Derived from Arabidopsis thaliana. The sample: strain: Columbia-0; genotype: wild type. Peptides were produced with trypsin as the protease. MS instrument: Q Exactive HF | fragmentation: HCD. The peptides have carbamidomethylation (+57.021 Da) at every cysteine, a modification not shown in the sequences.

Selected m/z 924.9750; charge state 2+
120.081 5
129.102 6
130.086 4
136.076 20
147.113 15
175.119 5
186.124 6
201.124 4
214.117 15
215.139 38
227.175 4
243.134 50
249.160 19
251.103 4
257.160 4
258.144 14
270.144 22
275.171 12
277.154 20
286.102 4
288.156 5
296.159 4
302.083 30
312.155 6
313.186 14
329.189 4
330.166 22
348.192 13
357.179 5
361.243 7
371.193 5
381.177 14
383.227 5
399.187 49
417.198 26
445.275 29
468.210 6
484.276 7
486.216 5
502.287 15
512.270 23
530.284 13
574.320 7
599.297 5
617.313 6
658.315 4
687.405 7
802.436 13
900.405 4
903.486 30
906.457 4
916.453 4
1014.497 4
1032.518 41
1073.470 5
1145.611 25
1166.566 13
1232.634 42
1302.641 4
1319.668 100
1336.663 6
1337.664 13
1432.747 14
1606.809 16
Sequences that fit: {"IESSISSLETDLEGIQK": "50%", "LESSISSLETDLEGIQK": "50%"}
The I/L forms fit the peaks equally well.
Neutral mass: 1847.935 Da
Peak identities (top candidate): 129.102 [y1-H2O]; 130.086 [y1-NH3]; 147.113 [y1]; 201.124 [int SI]; 215.139 [a2]; 243.134 [b2]; 257.160 [y2-H2O]; 258.144 [y2-NH3]; 270.144 [int SSI-H2O]; 275.171 [y2]; 288.156 [int SSI]; 312.155 [b3-H2O]; 330.166 [b3]; 399.187 [b4-H2O]; 417.198 [b4]; 445.275 [y4]; 502.287 [a5]; 512.270 [b5-H2O]; 530.284 [b5]; 574.320 [y5]; 599.297 [b6-H2O]; 617.313 [b6]; 687.405 [y6]; 802.436 [y7]; 903.486 [y8]; 916.453 [p-NH3²⁺]; 1032.518 [y9]; 1145.611 [y10]; 1232.634 [y11]; 1302.641 [y12-NH3]; 1319.668 [y12]; 1432.747 [y13]; 1606.809 [y15]